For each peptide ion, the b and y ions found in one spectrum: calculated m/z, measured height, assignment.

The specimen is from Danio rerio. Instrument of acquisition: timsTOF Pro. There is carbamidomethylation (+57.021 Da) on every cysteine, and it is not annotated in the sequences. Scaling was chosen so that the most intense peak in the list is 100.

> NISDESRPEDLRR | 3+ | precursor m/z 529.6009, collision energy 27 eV
222.656 66 y3++
280.169 58 y4++
393.217 47 y6++
401.688 100 b7++
444.304 54 y3
471.267 48 y7++
514.783 38 y8++
559.331 61 y4
579.305 65 y9++
636.818 57 y10++
680.334 27 y11++
736.876 72 y12++
785.426 25 y6

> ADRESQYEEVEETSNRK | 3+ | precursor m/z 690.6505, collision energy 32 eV
343.172 24 b3
425.688 41 b7++
432.215 41 y7++
472.215 12 b4
481.749 26 y8++
490.209 25 b8++
504.289 33 y4
546.270 53 y9++
554.731 66 b9++
605.337 11 y5
610.791 28 y10++
668.786 23 b11++
687.306 25 b6
692.323 42 y11++
734.379 48 y6
756.352 16 y12++
850.369 22 b7
863.422 100 y7
962.419 82 b16++
962.490 43 y8
979.412 26 b8
1108.454 40 b9
1220.575 15 y10

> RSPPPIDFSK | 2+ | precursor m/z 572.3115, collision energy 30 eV
341.193 44 b3
381.213 80 y3
438.246 13 b4
496.240 29 y4
609.324 10 y5
648.383 60 b6
706.377 10 y6
763.410 100 b7
803.430 21 y7
900.483 13 y8
910.478 42 b8
997.510 23 b9

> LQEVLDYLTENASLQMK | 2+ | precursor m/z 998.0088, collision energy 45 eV
371.193 45 b3
406.212 33 y3
470.261 100 b4
519.296 66 y4
583.345 13 b5
606.328 47 y5
677.365 70 y6
698.372 13 b6
791.408 50 y7
861.435 12 b7
920.451 12 y8
974.519 32 b8
1021.498 12 y9
1134.582 39 y10
1297.646 62 y11
1525.757 12 y13

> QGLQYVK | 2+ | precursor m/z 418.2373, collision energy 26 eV
246.181 36 y2
299.171 14 b3
409.245 100 y3
427.230 33 b4
537.303 86 y4
590.293 39 b5
650.387 19 y5
689.362 20 b6
707.409 28 y6

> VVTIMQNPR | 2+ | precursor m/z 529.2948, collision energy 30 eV
199.144 23 b2
272.172 8 y2
300.192 13 b3
386.215 14 y3
514.273 34 y4
645.314 100 y5
672.375 12 b6
758.398 55 y6
859.445 30 y7
958.514 6 y8